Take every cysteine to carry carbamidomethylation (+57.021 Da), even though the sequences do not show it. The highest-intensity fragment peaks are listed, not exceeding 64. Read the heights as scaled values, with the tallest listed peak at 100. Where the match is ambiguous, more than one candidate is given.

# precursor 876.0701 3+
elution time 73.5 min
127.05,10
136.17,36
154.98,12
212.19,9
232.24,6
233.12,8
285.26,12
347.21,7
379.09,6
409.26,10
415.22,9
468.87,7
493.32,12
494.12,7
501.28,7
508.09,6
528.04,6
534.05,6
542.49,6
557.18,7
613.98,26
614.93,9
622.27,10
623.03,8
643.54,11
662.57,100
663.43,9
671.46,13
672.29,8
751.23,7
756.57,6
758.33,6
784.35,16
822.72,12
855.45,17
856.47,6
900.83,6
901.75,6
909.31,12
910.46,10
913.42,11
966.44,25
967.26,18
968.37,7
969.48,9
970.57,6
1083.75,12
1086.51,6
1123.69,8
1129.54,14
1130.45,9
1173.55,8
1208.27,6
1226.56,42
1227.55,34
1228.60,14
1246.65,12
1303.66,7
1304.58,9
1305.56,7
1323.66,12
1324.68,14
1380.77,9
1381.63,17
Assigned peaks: 232.24 is y(2), 493.32 is y(4), 622.27 is y(5), 909.31 is y(8), 966.44 is y(9), 1129.54 is y(10), 1226.56 is y(11), 613.98 is y(11)++, 1323.66 is y(12), 662.57 is y(12)++, 1380.77 is y(13), 409.26 is b(4), 671.46 is b(6), 784.35 is b(7), 855.45 is b(8), 969.48 is b(9), 542.49 is b(10)++, 1246.65 is b(11), 1303.66 is b(12), 643.54 is b(12)-H2O++, 136.17 is immonium Y, 856.47 is b(8) 13C, 967.26 is y(9) 13C, 970.57 is b(9) 13C, 1130.45 is y(10) 13C, 1227.55 is y(11) 13C
Leading candidate: GITHFDLANNYGPPYGSAEENFGR, probability 99%
Mods: none; Chemical formula: C117H164N32O38; Share of listed intensity explained: 60%; Bonds covered: 15 of 23; Taxon: Mycolicibacterium smegmatis; Observed mass: 2625.188 Da; Stretches of unproven order: G1-H4, F5-D6, S17-E19, N21-F22, G23-R24

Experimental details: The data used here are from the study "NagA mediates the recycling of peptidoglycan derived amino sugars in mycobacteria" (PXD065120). The sample analysed here came from Mycolicibacterium smegmatis. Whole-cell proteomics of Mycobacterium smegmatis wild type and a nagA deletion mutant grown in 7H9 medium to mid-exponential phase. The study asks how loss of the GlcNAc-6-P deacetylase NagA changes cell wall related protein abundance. Conditions of this sample: material: whole cells; medium: Middlebrook 7H9; time: mid-exponential phase (OD600 0.8); genotype: wild type. Proteins were proteolysed with trypsin. Spectrometer: Orbitrap Fusion. Low-resolution MS/MS; allow 0.5 m/z on fragment masses.